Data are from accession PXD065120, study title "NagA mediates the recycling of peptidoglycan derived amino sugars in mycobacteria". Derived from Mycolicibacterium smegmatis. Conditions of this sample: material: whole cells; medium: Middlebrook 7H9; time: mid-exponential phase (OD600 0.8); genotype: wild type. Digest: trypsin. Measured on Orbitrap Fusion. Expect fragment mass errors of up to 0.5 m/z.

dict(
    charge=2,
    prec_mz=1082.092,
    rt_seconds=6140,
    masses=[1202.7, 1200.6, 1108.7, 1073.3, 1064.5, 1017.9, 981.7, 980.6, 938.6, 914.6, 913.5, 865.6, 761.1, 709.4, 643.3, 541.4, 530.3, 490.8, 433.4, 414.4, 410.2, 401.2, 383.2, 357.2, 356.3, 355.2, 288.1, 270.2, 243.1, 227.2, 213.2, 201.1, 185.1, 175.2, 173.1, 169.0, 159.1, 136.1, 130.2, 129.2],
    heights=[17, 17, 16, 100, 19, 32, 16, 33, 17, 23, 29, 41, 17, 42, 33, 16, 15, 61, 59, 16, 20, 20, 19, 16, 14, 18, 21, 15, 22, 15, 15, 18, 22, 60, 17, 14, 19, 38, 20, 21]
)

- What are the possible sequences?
  ESAIELLGALADDRPAPGLVR
P(correct): 99%

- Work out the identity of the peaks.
  y(1) +R	175.2
y(5)	541.4
y(7) +PA	709.4
y(8) +R	865.6
y(9) +D	980.6
y(15)^2+	761.1
y(18)^2+ +IEL	938.6
y(20)^2+ +SA	1017.9
b(3) +ESA	288.1
b(4) +I	401.2
b(5) +E	530.3
b(6) +L	643.3
b(3)-18	270.2
b(4)-18	383.2
precursor-18^2+	1073.3
y(9) M+1	981.7